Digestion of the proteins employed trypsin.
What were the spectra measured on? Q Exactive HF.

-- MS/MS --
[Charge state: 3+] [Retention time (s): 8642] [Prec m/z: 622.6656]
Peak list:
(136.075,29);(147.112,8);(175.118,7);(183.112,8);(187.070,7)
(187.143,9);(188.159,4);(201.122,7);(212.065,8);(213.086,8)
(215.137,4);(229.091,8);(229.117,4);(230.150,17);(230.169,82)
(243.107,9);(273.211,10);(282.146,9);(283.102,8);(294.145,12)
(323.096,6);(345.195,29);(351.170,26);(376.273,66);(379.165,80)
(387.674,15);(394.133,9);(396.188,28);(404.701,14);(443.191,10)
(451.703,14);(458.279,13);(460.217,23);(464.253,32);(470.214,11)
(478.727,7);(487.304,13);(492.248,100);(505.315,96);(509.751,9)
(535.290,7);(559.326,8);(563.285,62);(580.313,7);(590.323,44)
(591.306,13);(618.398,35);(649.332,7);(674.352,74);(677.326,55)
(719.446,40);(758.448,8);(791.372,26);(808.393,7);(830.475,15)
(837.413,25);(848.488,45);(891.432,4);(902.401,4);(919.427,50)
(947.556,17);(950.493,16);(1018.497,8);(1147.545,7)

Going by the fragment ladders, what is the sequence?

The precursor ion at m/z 622.6656 carries charge 3+, so its neutral mass is 1864.975 Da.

Take water plus a proton (19.018) as the start and read the y series from the C-terminus:
y1 376.273: +357.255 = K(+229.16)
y2 505.315: +129.042 = E
y3 618.398: +113.083 = L/I
y4 719.446: +101.048 = T
y5 848.488: +129.042 = E
y6 947.556: +99.068 = V
From the last y ion to the intact peptide (MH+): 918.43 = an unread stretch

b fragments, read from the N-terminus, starting with one proton (1.007):
b1 379.165: +378.158 = C(+45.99) with the terminal +229.16
b2 492.248: +113.083 = L/I
b3 563.285: +71.037 = A
b4 677.326: +114.041 = N
b5 791.372: +114.046 = N
b6 919.427: +128.055 = Q
b7 1018.497: +99.070 = V
b8 1147.545: +129.048 = E

So the match is (+229.16)-C(+45.99)IANNQVETLEK(+229.16), and its mass works out to 1864.979 Da. The mass differences alone cannot distinguish L from I.

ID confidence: firm
Explained peaks:
b2	492.248
y2	505.315
intact tag	230.169
b1	379.165
y1	376.273
b3	563.285
b4	677.326
b6	919.427
y5	848.488
y4	719.446
y3	618.398
a2	464.253
b5	791.372
a1	351.170
y6	947.556
y5-H2O	830.475
y2-H2O	487.304
int. NQ	243.107
int. TL-CO	187.143
int. NN	229.091
b7	1018.497
a4	649.332
a3	535.290
b8	1147.545
int. VE-CO	201.122
int. VE	229.117
a6	891.432
b6-NH3	902.401
int. TL	215.137